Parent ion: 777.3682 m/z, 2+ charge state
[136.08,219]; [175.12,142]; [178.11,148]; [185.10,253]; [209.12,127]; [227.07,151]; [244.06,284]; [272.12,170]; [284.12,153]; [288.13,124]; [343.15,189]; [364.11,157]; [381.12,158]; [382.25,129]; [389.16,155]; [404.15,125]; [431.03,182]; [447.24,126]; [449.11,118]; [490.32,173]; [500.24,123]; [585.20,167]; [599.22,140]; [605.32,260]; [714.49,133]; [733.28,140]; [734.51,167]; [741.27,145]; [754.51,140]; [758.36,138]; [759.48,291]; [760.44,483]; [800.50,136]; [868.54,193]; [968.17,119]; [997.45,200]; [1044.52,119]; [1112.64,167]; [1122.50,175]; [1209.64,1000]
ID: DQTPDENEEVIVR[Label:13C(6)15N(4)], probability 0.99
Intensity explained: 38%
Bond coverage: 8 of 12
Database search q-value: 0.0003
Protein: Insulin-like growth factor 2 mRNA-binding protein 2 (IGF2BP2, Q9Y6M1)
Residues: 548-560
Organism: Homo sapiens
Order not shown by the fragments: D1-Q2, E8-I11
What each peak is: y_1 185.10, b_2-NH3 227.07, b_2 244.06, y_2 284.12, y_10 2+ 605.32, y_6 754.51, b_7 800.50, y_7 868.54, y_8 997.45, y_9 1112.64, y_10 1209.64

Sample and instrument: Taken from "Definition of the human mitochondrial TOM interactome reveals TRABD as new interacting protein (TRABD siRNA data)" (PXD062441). The origin of the sample is Homo sapiens. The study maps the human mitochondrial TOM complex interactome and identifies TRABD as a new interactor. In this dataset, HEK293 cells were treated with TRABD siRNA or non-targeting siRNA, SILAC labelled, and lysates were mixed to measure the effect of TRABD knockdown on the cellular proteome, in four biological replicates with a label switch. Experimental condition: strain: HEK293 Flp-In T-REx; material: whole cell lysate; medium: SILAC DMEM high glucose with 10% dialyzed FBS; time: 72 h after siRNA transfection; silac mix: TRABD siRNA versus non-targeting siRNA. Proteolysis: trypsin. The instrument was Orbitrap Ascend, and the fragmentation method was HCD. Expect fragment mass errors of up to 0.5 m/z.